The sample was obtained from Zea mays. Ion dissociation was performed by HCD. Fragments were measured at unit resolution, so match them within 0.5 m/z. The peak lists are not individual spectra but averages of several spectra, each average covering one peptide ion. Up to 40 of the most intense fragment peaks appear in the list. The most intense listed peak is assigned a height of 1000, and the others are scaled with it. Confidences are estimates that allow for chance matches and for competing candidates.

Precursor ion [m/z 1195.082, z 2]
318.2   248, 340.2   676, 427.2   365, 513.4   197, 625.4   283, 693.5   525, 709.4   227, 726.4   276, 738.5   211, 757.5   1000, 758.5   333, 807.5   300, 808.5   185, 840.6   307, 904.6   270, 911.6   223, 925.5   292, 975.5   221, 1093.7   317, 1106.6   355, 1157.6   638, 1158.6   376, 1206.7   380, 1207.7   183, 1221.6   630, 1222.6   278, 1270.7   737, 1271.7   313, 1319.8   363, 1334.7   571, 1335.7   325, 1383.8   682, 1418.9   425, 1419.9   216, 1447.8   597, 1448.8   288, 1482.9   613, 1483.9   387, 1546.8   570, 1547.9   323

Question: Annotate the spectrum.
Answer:
- b3, 318.2
- y4, 513.4
- b7-H2O, 726.4
- y6, 757.5
- y6 iso1, 758.5
- y7, 904.6
- b9-NH3, 925.5
- y8, 975.5
- y9, 1106.6
- y10, 1221.6
- y10 iso1, 1222.6
- y11, 1334.7
- y11 iso1, 1335.7
- y12, 1447.8
- y12 iso1, 1448.8
- y13, 1546.8
- y13 iso1, 1547.9

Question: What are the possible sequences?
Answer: ETSPQNSVVIIDMAM[Oxidation]PM[Oxidation]QPLR [near certain, 98%]

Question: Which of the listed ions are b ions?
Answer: b3.